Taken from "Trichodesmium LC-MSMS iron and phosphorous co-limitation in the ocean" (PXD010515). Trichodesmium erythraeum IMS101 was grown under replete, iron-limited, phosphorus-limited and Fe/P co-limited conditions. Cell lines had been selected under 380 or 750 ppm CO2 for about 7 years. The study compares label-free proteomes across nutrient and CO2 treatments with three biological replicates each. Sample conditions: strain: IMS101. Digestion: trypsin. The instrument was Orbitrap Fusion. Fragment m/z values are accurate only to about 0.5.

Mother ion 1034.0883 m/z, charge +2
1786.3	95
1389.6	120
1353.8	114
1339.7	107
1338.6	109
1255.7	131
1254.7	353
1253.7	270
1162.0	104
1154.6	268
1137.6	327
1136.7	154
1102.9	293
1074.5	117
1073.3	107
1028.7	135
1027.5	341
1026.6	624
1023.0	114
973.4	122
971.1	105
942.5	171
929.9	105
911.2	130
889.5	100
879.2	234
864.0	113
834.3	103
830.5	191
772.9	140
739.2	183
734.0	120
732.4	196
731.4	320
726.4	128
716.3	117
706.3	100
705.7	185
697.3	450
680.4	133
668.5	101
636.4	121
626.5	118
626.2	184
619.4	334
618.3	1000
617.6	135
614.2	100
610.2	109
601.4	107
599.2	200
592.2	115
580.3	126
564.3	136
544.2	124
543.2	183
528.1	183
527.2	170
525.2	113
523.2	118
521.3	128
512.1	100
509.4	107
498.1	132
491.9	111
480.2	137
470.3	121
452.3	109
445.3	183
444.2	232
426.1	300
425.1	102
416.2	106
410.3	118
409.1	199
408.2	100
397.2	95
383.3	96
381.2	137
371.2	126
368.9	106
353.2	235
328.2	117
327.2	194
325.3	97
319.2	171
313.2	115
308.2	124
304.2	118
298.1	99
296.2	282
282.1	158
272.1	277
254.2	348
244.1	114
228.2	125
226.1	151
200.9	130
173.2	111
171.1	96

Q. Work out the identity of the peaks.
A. 171.1 (b2) | 244.1 (a3) | 254.2 (b3-H2O) | 272.1 (b3) | 319.2 (y3) | 353.2 (b4-H2O) | 371.2 (b4) | 521.3 (y5) | 614.2 (b6) | 618.3 (y6) | 619.4 (y6 isotope) | 697.3 (b7-H2O) | 731.4 (y7) | 732.4 (y7 isotope) | 830.5 (y8) | 1026.6 (y10) | 1027.5 (y10 isotope) | 1137.6 (y11-NH3) | 1154.6 (y11) | 1253.7 (y12)

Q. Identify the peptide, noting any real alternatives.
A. AVTVQDTVVQPVVLPTTTAK (99%)